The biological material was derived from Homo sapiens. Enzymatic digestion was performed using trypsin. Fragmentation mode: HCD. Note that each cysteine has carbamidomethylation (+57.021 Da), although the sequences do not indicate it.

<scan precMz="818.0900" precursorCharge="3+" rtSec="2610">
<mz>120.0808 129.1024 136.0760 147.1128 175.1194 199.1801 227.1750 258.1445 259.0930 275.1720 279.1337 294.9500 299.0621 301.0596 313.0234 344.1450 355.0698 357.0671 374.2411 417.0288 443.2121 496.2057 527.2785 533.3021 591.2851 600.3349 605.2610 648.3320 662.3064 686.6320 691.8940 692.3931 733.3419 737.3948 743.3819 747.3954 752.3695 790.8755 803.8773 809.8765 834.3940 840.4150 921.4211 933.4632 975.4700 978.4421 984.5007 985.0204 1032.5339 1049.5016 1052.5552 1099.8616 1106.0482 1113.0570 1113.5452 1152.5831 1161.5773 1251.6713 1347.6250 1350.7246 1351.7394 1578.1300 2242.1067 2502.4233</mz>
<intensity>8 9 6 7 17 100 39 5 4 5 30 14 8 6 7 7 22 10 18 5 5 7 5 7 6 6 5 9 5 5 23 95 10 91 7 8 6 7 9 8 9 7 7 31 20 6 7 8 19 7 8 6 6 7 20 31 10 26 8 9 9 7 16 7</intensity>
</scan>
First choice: LIEESSVDEVVVTNTVPHEVQK via the M+1 peak
Reliability: probable, 85%
Next best: LIEESSVDEVVVTN[+0.9840]TVPHEVQK (unlikely, 5%)
Formula: C106H175N27O39
Cleavages seen: 7 of 21
Precursor neutral mass: 2451.248 Da (M+1 peak)
Residues whose order the peaks leave open: E3-V10, V12-V16, P17-E19
Ion assignments for the first candidate: 129.1024 y1-H2O+; 147.1128 y1+; 199.1801 a2+; 227.1750 b2+; 258.1445 y2-NH3+; 275.1720 y2+; 344.1450 internal-VDE; 374.2411 y3+; 443.2121 internal-VDEV; 591.2851 internal-PHEVQ; 737.3948 y6+; 1113.0570 y20++; 1251.6713 y11+; 1350.7246 y12+; 1351.7394 y12+ isotope